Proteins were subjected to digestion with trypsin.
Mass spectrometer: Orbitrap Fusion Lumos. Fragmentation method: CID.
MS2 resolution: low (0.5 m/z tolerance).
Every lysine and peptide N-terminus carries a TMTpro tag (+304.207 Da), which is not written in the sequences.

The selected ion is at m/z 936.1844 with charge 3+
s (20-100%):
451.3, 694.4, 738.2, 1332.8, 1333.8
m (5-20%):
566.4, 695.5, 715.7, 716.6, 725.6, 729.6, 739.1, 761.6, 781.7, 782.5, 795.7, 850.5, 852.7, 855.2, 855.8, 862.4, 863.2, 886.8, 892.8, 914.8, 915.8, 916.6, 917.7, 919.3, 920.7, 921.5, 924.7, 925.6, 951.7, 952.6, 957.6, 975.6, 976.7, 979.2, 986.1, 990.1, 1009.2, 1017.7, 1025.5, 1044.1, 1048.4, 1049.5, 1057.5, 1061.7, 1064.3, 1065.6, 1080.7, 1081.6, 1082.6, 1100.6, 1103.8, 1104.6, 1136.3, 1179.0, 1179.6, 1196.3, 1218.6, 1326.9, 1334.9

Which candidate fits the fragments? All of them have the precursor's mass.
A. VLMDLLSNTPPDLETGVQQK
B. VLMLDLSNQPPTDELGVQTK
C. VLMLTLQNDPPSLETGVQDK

VLMLTLQNDPPSLETGVQDK, candidate C. The number of matched b and y ions is 2 for A, 2 for B and 15 for C.

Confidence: very strong
Fragment assignments: y(1)+ 451.3 | y(2)+ 566.4 | y(3)+ 694.4 | y(5)+ 850.5 | y(6)+ 951.7 | y(7)+ 1080.7 | y(11)++ 738.2 | y(12)++ 795.7 | y(13)++ 852.7 | y(14)++ 916.6 | b(4)+ 761.6 | b(6)+ 975.6 | b(7)+ 1103.8 | b(9)+ 1332.8 | b(10)++ 715.7 | b(15)++ 979.2 | b(6)-H2O+ 957.6 | b(13)-H2O++ 855.2 | b(17)-H2O++ 1048.4 | y(3)+ M+1 695.5 | y(6)+ M+1 952.6 | y(7)+ M+1 1081.6 | b(7)+ M+1 1104.6